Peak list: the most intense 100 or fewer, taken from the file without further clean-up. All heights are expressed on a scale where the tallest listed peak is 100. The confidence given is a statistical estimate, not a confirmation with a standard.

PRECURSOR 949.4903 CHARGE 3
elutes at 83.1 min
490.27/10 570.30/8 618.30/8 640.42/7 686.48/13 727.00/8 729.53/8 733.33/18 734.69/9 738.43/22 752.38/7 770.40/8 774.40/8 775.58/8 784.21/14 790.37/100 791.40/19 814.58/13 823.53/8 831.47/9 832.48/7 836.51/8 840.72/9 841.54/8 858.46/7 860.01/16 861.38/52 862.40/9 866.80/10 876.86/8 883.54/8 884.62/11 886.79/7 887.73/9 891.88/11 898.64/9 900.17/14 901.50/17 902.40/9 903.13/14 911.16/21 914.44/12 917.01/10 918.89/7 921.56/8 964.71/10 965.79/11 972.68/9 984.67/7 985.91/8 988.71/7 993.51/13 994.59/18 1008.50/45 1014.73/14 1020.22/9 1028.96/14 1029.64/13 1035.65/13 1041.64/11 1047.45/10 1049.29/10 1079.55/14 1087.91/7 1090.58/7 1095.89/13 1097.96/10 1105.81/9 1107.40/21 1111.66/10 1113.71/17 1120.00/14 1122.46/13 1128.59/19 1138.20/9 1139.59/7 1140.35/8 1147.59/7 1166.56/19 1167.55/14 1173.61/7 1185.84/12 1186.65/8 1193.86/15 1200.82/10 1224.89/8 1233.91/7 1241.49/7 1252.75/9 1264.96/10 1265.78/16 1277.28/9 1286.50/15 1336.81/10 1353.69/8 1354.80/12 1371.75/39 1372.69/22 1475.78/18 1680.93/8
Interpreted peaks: y4 490.27 | b5 570.30 | y5 618.30 | y6 733.33 | y14++ 738.43 | b7-H2O 752.38 | b7 770.40 | b14-H2O++ 775.58 | y7 790.37 | y7 13C 791.40 | y15++ 831.47 | y16++ 860.01 | y8 861.38 | y8 13C 862.40 | b8-H2O 883.54 | b16++ 884.62 | b8 901.50 | b8 13C 902.40 | b17-H2O++ 911.16 | y17++ 917.01 | b18-H2O++ 984.67 | b18++ 993.51 | y9 1008.50 | b9 1014.73 | b19-H2O++ 1020.22 | y10 1079.55 | y20++ 1095.89 | b10 1128.59 | y11 1166.56 | y11 13C 1167.55 | y23++ 1252.75 | b24-H2O++ 1277.28 | b25++ 1336.81 | b12-H2O 1353.69 | b12 1371.75 | b12 13C 1372.69 | y14 1475.78 | b15 1680.93
Putative peptide: QTIQVSLMLNGWPVISAFAGDQDVTR
Match confidence: 0.98
Could also be: none close
Chemical formula: C126H200N34O39S
Calculated monoisotopic mass: 2845.4433 Da
Cleavages seen: 18 of 25
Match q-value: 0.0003

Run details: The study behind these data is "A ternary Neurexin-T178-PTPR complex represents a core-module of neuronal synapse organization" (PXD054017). Species listed for the study: Mus musculus and Rattus norvegicus. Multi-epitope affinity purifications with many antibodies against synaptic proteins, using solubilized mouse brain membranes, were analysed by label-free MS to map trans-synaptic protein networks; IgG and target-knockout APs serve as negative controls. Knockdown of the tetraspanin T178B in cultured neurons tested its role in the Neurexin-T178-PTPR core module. Sample details: material: brain membrane fraction; treatment: affinity purification with anti-NRX1-3; method: Orbitrap Elite, CID top10. Digested with trypsin. Fragmented by CID. Fragment m/z values are accurate only to about 0.5.